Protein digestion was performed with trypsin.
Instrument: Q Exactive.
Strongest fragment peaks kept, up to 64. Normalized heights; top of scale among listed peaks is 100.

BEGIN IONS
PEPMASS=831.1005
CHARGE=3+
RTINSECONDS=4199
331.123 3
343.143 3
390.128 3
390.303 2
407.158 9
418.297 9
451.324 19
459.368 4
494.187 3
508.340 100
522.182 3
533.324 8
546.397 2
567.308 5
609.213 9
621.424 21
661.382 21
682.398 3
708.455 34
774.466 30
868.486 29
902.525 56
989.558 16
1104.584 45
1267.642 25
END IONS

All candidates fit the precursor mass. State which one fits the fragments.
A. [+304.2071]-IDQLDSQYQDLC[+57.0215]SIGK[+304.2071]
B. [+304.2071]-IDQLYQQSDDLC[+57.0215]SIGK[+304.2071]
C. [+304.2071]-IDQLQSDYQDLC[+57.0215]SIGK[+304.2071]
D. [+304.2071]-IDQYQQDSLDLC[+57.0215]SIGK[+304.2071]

C
b and y ions that find a matching peak: 11 for A, 9 for B, 13 for C and 8 for D.

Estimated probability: 90%
Peak assignments: y2 (508.340); b5 (902.525); b7 (1104.584); y4 (708.455); b4 (774.466); y5 (868.486); b8 (1267.642); b3 (661.382); y3 (621.424); y1 (451.324); b6 (989.558); int DYQ (407.158); b1 (418.297); b2 (533.324); int QSD (331.123); int QSDY (494.187); int DYQD (522.182); a1 (390.303)